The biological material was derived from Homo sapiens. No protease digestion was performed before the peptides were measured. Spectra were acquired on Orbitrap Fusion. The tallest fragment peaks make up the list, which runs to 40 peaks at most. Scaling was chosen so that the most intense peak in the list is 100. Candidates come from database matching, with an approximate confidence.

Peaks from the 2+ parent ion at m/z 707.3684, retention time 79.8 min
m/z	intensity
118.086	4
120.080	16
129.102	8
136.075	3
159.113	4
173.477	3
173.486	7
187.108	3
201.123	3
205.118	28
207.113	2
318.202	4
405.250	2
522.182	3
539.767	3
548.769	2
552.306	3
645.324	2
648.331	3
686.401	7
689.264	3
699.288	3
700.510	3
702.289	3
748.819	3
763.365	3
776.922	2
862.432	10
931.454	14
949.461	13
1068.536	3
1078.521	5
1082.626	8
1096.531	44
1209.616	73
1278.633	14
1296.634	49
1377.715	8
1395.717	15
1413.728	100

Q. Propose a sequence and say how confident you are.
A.
1) KIYNEDVSFLSV, almost certain

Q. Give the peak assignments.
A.
118.086 → y1
120.080 → imm(F)
136.075 → imm(Y)
187.108 → y2-H2O
201.123 → internal-LS
205.118 → y2
318.202 → y3
405.250 → b3
522.182 → internal-YNED
539.767 → b9-H2O 2+
548.769 → b9 2+
552.306 → y5
648.331 → b5
763.365 → b6
862.432 → b7
931.454 → b8-H2O
949.461 → b8
1068.536 → a9
1078.521 → b9-H2O
1096.531 → b9
1209.616 → b10
1278.633 → b11-H2O
1296.634 → b11
1413.728 → prec